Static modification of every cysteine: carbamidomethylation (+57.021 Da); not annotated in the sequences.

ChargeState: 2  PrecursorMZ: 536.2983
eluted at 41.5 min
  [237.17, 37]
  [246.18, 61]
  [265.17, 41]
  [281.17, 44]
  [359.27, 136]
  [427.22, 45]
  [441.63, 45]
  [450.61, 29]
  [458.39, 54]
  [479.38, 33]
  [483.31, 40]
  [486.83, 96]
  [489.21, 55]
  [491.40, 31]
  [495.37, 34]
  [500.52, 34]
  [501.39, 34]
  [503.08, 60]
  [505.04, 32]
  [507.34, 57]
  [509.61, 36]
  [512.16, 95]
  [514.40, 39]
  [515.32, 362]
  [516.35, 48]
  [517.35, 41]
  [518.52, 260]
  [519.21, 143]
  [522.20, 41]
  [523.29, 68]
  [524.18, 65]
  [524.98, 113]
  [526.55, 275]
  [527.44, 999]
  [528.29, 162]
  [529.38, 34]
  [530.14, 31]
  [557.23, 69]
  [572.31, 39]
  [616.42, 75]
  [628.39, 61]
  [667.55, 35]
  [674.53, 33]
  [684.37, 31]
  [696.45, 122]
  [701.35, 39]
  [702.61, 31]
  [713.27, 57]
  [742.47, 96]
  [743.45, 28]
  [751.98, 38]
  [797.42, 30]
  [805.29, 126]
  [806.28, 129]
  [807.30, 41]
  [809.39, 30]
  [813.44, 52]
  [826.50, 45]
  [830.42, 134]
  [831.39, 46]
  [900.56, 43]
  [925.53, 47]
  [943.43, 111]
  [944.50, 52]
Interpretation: GNSANIGVIAR
Reliability: firm
Alternatives: n/a
Calculated mass: 1070.5833 Da
Matched intensity: 40%
Bonds covered: 8 of 10
Residues the ladder does not order: G1-N2, A10-R11
Interpreted peaks: y2 246.18; y3 359.27; b5-NH3 427.22; y4 458.39; y5 515.32; y5 13C 516.35; precursor-H2O²⁺ 527.44; b6 557.23; y6 628.39; b8 713.27; y7 742.47; y7 13C 743.45; b9-NH3 809.39; y8 813.44; b9 826.50; y9 900.56

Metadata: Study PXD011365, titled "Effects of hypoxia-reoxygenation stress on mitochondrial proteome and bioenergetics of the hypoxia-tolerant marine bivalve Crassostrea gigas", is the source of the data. Taxonomy: Magallana gigas. Experimental condition: material: gill mitochondria; extract: phosphoprotein-enriched mitochondrial proteins. Enzyme used for proteolysis: trypsin. Fragmentation used: CID. MS2 resolution: low (0.5 m/z tolerance).